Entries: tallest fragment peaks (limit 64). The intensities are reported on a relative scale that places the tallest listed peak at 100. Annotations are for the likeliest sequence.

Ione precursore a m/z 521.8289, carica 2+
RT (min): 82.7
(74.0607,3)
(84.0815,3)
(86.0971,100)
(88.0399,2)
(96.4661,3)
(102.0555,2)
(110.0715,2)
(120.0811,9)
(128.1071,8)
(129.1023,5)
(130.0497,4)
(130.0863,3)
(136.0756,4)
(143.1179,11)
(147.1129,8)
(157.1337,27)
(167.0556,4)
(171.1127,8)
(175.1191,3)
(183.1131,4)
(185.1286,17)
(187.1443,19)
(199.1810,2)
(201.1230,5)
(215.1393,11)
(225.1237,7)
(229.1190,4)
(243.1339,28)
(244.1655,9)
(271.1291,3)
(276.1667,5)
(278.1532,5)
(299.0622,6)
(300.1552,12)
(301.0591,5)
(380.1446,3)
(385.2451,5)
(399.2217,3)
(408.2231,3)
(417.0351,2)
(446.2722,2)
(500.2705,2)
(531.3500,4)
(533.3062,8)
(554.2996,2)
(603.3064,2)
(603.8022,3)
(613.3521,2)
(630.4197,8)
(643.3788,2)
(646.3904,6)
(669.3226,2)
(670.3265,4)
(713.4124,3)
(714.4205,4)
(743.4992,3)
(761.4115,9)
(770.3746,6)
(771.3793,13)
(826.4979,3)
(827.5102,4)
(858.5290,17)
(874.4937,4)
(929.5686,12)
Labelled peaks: 147.11 = y1 +K, 531.35 = y5, 630.42 = y6 +V, 743.50 = y7 +I, 858.53 = y8 +D, 929.57 = y9 +A, 185.13 = b2 +IA, 300.16 = b3 +D, 613.35 = b6 +IVT, 129.10 = y1-H2O, 130.09 = y1-NH3, 157.13 = a2, 183.11 = int(VT-H2O), 201.12 = int(VT), 229.12 = int(DI), 385.25 = int(IVTA), 399.22 = int(ADIV), 74.06 = imm(T), 84.08 = imm(K-NH3), 86.10 = imm(L/I), 88.04 = imm(D)
Match: IADIVTALVK [confident]
Modifications: none
Formula: C48H87N11O14
Precursor error: -0.1 ppm
Intensity explained: 50%
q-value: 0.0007
Observed mass: 1041.643 Da
Order taken from the database: A7-V9

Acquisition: The study covers Caenorhabditis briggsae and Pristionchus pacificus. The digestion used trypsin. Instrument: Q Exactive Plus (fragmentation by HCD).